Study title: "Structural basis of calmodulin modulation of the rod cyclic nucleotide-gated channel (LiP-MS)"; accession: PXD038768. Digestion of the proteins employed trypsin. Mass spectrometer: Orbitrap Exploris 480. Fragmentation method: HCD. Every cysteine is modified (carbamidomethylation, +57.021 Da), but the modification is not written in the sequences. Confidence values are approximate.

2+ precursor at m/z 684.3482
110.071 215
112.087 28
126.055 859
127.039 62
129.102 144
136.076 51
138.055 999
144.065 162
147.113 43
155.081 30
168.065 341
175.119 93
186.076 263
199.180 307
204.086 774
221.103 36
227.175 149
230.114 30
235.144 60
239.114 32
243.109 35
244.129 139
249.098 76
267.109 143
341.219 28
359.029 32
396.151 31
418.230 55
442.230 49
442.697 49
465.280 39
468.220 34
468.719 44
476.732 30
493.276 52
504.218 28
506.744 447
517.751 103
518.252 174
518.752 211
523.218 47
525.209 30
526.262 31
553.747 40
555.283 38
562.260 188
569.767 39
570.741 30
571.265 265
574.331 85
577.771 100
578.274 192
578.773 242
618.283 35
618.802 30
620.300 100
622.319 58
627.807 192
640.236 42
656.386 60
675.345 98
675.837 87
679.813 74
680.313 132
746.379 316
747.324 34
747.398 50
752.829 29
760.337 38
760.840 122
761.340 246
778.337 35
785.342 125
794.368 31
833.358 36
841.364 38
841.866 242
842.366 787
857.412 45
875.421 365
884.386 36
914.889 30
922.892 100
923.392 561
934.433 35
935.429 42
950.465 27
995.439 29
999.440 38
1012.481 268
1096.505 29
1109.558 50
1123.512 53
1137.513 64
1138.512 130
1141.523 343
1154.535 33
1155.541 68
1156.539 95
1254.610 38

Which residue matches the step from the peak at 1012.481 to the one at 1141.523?
For a gap of 129.042, the match is glutamate (E), with residue mass 129.043.

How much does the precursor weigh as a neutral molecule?
1366.682 Da [(m/z − 1.00728) × 2].

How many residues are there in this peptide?
12 residues.

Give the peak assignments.
110.07 imm. H | 112.09 imm. R-17 | 129.10 y1-18 | 147.11 y1 | 199.18 a2 | 227.18 b2 | 396.15 internal EHE | 418.23 y4 | 465.28 a4 | 493.28 b4 | 506.74 y9^2 | 562.26 y10-18^2 | 571.27 y10^2 | 574.33 y5 | 618.80 y11-18^2 | 622.32 b5 | 627.81 y11^2 | 675.35 prec-18^2 | 675.84 prec-17^2 | 746.38 y7 | 794.37 b7 | 857.41 y8-18 | 875.42 y8 | 950.47 b8 | 1012.48 y9 | 1123.51 y10-18 | 1141.52 y10 | 1254.61 y11

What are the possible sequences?
#1 IIEHEGDRPSSK (0.99)

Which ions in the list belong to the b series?
b2, b4, b5, b7 and b8.